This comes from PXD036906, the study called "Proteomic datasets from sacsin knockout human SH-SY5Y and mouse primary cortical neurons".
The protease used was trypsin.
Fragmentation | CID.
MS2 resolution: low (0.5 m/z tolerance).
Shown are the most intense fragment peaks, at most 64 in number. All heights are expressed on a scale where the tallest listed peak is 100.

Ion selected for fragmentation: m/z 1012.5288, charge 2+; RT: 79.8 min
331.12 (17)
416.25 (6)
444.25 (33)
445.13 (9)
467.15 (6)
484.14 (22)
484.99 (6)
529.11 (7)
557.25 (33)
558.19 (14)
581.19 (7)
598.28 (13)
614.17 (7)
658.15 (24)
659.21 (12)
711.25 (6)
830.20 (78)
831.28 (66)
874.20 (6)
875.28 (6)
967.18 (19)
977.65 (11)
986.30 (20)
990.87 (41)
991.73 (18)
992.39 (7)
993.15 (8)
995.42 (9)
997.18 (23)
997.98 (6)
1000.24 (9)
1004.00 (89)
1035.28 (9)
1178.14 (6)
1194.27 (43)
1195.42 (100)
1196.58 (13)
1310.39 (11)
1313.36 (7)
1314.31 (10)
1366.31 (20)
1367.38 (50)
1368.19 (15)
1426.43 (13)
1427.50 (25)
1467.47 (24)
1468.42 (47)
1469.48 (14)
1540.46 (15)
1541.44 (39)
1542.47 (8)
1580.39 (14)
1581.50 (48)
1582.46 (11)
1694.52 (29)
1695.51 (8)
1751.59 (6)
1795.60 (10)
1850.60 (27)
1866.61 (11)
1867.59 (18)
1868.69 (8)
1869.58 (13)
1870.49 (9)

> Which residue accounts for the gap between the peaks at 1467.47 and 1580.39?
Spacing 112.92 -> leucine or isoleucine (L/I), residue mass 113.08.

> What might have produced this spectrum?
{"(tmt)-TILTGDC(cam)C(cam)YINPLVR": "near certain, 99%"}

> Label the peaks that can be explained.
484.14,y(4)
598.28,y(5)
711.25,y(6)
874.20,y(7)
1194.27,y(9)
1366.31,y(11)
1467.47,y(12)
1580.39,y(13)
331.12,b(1)
444.25,b(2)
557.25,b(3)
658.15,b(4)
830.20,b(6)
1313.36,b(9)
1426.43,b(10)
1540.46,b(11)
467.15,y(4)-NH3
581.19,y(5)-NH3
416.25,a(2)
529.11,a(3)
445.13,b(2) isotope
484.99,y(4) isotope
558.19,b(3) isotope
659.21,b(4) isotope

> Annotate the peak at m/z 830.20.
The peak at m/z 830.20 is b(6): the first 6 residues (TILTGD), charge 1+.

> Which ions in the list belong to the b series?
b1, b2, b3, b4, b6, b9, b10 and b11.